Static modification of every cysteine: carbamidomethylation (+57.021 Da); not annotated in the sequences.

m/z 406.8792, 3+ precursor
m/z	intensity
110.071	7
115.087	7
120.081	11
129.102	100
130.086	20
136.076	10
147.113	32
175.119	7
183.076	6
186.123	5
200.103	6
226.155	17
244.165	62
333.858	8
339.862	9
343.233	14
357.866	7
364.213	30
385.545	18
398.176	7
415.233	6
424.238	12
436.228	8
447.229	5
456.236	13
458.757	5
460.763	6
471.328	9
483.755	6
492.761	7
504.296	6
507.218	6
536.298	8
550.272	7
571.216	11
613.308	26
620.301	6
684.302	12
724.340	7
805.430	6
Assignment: M[+15.9949]PEM[+15.9949]NIKVPK [almost certain]
Elemental formula: C52H91N13O16S2 | Precursor error: +0.8 ppm | Intensity explained: 57% | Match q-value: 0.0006 | Source protein: Neuroblast differentiation-associated protein AHNAK (AHNAK, Q09666) | Residues: 808-817 | Organism: Homo sapiens
Matched peaks:
y1-H2O 129.102
y1-NH3 130.086
y1 147.113
y2-H2O 226.155
y2 244.165
y3 343.233
y9 3+ 357.866
prec-CH4SO 3+ 385.545
y4 471.328
y9-CH4SO 2+ 504.296
y9 2+ 536.298
b5-CH4SO 571.216
b6-CH4SO 684.302

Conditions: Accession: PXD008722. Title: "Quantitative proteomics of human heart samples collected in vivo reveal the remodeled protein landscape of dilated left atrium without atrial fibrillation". The sample analysed here came from Homo sapiens. Sample details: material: right atrium biopsy; clinical group: mitral valve regurgitation; fraction: 8. Peptides were generated by digestion with trypsin. Recorded with HCD fragmentation (instrument: Q Exactive).